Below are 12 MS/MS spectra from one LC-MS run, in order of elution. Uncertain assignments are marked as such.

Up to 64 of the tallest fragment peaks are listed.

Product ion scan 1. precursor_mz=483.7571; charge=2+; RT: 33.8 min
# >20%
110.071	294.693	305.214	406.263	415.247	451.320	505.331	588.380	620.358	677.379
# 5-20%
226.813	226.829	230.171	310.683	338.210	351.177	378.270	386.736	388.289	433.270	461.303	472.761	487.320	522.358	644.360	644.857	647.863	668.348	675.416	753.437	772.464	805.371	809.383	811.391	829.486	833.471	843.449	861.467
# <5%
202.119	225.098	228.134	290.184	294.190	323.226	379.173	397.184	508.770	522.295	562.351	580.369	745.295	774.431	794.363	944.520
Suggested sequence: unknown
A peptide near this m/z would explain some peaks: (tmtpro)-TVDGPSHK(tmtpro), 3+, precursor 483.62. Ions: 451.320 [y1] | 505.331 [b2] | 588.380 [y2] | 620.358 [b3] | 675.416 [y3] | 677.379 [b4] | 772.464 [y4] | 774.431 [b5] | 829.486 [y5] | 861.467 [b6]

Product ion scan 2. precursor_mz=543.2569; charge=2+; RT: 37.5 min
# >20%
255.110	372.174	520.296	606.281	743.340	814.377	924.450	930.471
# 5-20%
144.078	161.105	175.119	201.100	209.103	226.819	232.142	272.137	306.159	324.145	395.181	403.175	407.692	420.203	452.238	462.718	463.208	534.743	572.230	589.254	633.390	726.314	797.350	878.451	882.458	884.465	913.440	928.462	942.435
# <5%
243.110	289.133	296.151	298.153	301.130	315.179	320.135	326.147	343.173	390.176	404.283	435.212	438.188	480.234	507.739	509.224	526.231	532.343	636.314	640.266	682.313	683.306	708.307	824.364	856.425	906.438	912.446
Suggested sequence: unknown

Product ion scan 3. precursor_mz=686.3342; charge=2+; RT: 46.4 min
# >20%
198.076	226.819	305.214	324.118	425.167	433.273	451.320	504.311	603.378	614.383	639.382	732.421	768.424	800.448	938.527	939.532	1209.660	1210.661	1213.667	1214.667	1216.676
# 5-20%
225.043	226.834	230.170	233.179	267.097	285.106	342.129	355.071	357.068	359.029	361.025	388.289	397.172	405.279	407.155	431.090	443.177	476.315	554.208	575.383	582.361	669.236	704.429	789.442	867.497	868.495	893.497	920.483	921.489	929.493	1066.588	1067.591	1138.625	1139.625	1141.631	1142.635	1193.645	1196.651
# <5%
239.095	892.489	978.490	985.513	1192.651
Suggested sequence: unknown

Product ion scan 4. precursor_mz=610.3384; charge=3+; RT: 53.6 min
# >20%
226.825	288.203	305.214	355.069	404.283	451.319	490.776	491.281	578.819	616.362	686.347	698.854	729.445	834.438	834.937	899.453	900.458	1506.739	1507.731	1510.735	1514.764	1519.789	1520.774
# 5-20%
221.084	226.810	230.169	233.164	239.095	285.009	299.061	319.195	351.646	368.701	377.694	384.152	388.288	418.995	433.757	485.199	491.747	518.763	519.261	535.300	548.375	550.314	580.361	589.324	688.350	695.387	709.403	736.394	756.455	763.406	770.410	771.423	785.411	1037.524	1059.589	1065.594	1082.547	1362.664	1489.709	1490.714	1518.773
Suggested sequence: (tmtpro)-TSGWLERDEK(tmtpro), probability 85%; alternatively something else, probability 15%
Ion assignments: 305.214 [cleaved tag] | 451.319 [y1] | 550.314 [b3] | 580.361 [y2] | 695.387 [y3] | 736.394 [b4]

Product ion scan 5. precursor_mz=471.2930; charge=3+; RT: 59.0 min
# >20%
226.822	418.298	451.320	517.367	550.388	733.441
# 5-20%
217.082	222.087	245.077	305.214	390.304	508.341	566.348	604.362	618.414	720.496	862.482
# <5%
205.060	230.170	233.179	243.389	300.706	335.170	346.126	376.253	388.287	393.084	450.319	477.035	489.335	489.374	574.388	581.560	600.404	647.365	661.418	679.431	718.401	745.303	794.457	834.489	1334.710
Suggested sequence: (tmtpro)-LVTDEVK(tmtpro), probability 95%
Ion assignments: 217.082 [internal TD] | 245.077 [internal DE] | 305.214 [cleaved tag] | 346.126 [internal TDE] | 390.304 [a1] | 418.298 [b1] | 451.320 [y1] | 489.374 [a2] | 517.367 [b2] | 550.388 [y2] | 600.404 [b3-H2O] | 618.414 [b3] | 661.418 [y3-H2O] | 679.431 [y3] | 733.441 [b4] | 794.457 [y4] | 834.489 [a5] | 862.482 [b5]

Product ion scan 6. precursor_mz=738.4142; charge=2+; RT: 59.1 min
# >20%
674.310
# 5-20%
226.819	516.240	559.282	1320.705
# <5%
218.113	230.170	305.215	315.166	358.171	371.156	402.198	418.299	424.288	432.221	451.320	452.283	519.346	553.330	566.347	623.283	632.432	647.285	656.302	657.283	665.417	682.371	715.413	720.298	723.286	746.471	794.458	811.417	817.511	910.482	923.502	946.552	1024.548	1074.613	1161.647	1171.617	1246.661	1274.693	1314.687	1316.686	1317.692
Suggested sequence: (tmtpro)-FGRNMDK(tmtpro), probability 30%; alternatively something else, probability 70%
Ion assignments: 305.215 [cleaved tag] | 424.288 [a1] | 451.320 [y1] | 452.283 [b1] | 566.347 [y2] | 665.417 [b3] | 811.417 [y4] | 910.482 [b5] | 1024.548 [y6]
Probably mixed in: (tmtpro)-LTLNAEQSPAQ, 2+, precursor 738.40. Ions: 218.113 [y2] | 315.166 [y3] | 402.198 [y4] | 519.346 [b2] | 632.432 [b3] | 746.471 [b4] | 817.511 [b5] | 946.552 [b6] | 1074.613 [b7] | 1161.647 [b8]

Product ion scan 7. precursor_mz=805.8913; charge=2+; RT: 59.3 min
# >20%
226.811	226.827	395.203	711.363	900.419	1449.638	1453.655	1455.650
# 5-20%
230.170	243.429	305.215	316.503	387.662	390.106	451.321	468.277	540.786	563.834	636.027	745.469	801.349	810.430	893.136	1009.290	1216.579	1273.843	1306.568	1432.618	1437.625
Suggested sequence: unidentified

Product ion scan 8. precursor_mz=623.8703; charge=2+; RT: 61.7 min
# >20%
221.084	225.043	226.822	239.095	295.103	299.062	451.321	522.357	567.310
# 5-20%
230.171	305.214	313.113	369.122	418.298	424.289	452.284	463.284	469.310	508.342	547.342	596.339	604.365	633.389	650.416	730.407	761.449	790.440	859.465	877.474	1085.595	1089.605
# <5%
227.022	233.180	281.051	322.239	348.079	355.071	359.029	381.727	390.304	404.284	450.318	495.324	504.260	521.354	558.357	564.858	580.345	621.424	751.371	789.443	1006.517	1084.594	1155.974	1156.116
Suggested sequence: no peptide assigned

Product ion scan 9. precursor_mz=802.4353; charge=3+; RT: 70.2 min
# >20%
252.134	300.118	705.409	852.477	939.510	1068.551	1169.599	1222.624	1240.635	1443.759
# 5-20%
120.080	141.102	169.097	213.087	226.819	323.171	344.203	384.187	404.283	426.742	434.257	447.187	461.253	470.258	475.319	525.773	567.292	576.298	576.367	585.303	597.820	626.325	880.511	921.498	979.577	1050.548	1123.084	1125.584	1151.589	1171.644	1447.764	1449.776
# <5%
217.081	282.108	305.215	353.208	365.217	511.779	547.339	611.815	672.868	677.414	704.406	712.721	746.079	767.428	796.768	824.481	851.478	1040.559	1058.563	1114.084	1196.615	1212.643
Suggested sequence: no confident match
A peptide near this m/z would explain some peaks: (tmtpro)-ELGYLVPQPER, 2+, precursor 802.95. Ions: 547.339 [b2] | 626.325 [y5] | 767.428 [b4] | 880.511 [b5] | 979.577 [b6] | 1058.563 [y9] | 1171.644 [y10]

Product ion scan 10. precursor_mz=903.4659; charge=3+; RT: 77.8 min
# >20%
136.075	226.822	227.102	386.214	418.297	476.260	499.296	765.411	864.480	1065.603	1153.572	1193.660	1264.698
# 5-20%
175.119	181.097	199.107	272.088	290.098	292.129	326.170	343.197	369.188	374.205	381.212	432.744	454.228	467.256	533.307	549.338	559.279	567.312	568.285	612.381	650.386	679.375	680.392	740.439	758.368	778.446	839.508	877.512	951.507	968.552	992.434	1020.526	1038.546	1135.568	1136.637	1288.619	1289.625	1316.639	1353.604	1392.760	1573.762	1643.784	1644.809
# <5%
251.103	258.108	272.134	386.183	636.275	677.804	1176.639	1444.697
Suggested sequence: (tmtpro)-IMTDVSSDYQAGAPEVQIIPNR, probability 99%
Ion assignments: 136.075 [immonium Y] | 175.119 [y1] | 199.107 [internal PE-CO] | 227.102 [internal PE] | 272.088 [internal SSD-H2O] | 272.134 [y2-NH3] | 290.098 [internal SSD] | 292.129 [internal YQ] | 326.170 [internal PEV] | 369.188 [y3-NH3] | 386.214 [y3] | 418.297 [b1] | 454.228 [internal PEVQ] | 499.296 [y4] | 533.307 [y9 2+] | 549.338 [b2] | 567.312 [internal PEVQI] | 612.381 [y5] | 650.386 [b3] | 680.392 [internal PEVQII] | 740.439 [y6] | 765.411 [b4] | 839.508 [y7] | 864.480 [b5] | 951.507 [b6] | 968.552 [y8] | 1020.526 [b7-H2O] | 1038.546 [b7] | 1065.603 [y9] | 1135.568 [b8-H2O] | 1136.637 [y10] | 1153.572 [b8] | 1176.639 [y11-NH3] | 1193.660 [y11] | 1264.698 [y12] | 1316.639 [b9] | 1392.760 [y13] | 1444.697 [b10] | 1643.784 [b13]

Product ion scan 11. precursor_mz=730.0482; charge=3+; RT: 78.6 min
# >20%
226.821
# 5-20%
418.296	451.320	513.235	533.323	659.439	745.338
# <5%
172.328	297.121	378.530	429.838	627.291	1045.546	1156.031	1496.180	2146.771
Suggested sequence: no reliable match

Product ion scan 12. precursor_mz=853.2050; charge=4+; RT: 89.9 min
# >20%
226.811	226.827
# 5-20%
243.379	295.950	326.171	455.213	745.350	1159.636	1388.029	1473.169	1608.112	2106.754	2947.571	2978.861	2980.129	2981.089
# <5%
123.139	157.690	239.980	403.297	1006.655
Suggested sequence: unknown

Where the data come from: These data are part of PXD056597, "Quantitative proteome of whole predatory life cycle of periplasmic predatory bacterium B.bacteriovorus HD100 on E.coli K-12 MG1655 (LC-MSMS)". Sampled organism(s): Bdellovibrio bacteriovorus HD100. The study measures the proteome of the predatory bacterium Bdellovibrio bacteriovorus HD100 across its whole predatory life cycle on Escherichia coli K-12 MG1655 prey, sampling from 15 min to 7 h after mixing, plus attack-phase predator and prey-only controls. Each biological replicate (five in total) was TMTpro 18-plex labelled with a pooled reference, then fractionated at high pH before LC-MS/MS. Experimental condition: strain: HD100 and K-12 MG1655; material: cell pellet; genotype: wild type; medium: Ca/HEPES buffer. Enzyme used for proteolysis: trypsin. Mass spectrometer: Orbitrap Fusion Lumos.